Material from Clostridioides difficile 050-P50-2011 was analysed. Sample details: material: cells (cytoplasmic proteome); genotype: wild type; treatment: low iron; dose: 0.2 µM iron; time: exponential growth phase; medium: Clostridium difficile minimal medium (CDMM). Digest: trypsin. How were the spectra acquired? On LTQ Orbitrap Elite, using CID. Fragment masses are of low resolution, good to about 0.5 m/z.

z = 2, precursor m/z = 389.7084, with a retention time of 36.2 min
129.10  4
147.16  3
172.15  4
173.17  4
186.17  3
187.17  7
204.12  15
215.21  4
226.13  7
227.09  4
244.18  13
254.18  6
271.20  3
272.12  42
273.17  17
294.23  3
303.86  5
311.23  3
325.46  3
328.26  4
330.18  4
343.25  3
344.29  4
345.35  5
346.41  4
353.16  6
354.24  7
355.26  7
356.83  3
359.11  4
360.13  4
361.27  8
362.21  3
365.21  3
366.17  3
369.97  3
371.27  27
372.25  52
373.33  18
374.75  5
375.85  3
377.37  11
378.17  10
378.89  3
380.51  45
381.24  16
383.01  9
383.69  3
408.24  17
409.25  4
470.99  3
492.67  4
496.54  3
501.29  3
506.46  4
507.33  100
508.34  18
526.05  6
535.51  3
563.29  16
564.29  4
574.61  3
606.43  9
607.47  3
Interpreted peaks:
mz,ion
147.16,y1
294.23,y2
408.24,y3
507.33,y4
606.43,y5
173.17,b2
272.12,b3
371.27,b4
129.10,y1-H2O
244.18,a3
380.51,p-H2O++
409.25,y3 isotope
508.34,y4 isotope
607.47,y5 isotope
Peptide matches:
1. DGVVNFK, probability 98%
Modified residues: none | Monoisotopic mass: 777.4021 Da | Mass error: +0.2 ppm | Explained intensity: 46% | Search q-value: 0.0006 | Residues whose order the peaks leave open: D1-G2